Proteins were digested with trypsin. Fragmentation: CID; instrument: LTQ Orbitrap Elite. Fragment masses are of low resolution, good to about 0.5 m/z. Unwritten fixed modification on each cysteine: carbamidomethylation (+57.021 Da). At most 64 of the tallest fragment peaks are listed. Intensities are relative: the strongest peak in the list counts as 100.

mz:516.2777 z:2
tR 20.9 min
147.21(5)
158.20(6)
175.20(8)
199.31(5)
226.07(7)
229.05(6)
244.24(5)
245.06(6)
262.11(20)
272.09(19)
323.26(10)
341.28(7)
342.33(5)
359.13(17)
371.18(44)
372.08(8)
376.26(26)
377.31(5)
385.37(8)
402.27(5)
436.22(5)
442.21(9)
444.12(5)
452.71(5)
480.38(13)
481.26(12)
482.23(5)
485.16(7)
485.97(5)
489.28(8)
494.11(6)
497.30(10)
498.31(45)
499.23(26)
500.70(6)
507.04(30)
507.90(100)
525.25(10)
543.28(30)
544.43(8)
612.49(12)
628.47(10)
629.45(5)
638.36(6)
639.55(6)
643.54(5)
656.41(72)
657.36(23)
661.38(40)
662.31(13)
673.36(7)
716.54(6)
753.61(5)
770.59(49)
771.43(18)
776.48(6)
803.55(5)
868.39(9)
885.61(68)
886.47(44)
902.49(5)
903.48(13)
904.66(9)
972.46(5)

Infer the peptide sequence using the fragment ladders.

The precursor sits at m/z 516.2777 with charge 2+, so the neutral mass is 1030.541 Da.

Start at 19.018 (water plus a proton) and follow the y series from the C-terminus:
y1 147.21: +128.19 = K/Q
y2 262.11: +114.90 = D
y3 376.26: +114.15 = N
y4 489.28: +113.02 = L/I
y6 661.38: +172.10 = possibly A + T, or D + G (order not shown)
y7 776.48: +115.10 = D
From: last y ion; to: whole peptide (MH+); difference: 255.07 = possibly R + V (order not shown)

The b ladder begins at 1.007 (a proton) and is read from the N-terminus:
b 371.18: +370.17 = an open gap
b 442.21: +71.03 = A
b 543.28: +101.07 = T
b 656.41: +113.13 = L/I
b 770.59: +114.18 = N
b 885.61: +115.02 = D
MH+ less water exceeds the last b ion by 127.93, corresponding to K/Q

Combined: {255.07}DATLND(K/Q). These steps give only the mass of each gap. L = Leu or Ile.

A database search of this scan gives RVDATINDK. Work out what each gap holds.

255.07 Da is RV, whose residues add up to 255.170.
Calculated mass 1030.541 Da; observed 1030.541 Da.

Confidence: 99%
Peak assignments: 147.21 -> y1, 244.24 -> y2-H2O, 262.11 -> y2, 359.13 -> y3-NH3, 371.18 -> b3, 372.08 -> b3 M+1, 376.26 -> y3, 377.31 -> y3 M+1, 442.21 -> b4, 489.28 -> y4, 525.25 -> b5-H2O, 543.28 -> b5, 544.43 -> b5 M+1, 638.36 -> b6-H2O, 656.41 -> b6, 657.36 -> b6 M+1, 661.38 -> y6, 662.31 -> y6 M+1, 770.59 -> b7, 771.43 -> b7 M+1, 776.48 -> y7, 868.39 -> b8-NH3, 885.61 -> b8, 886.47 -> b8 M+1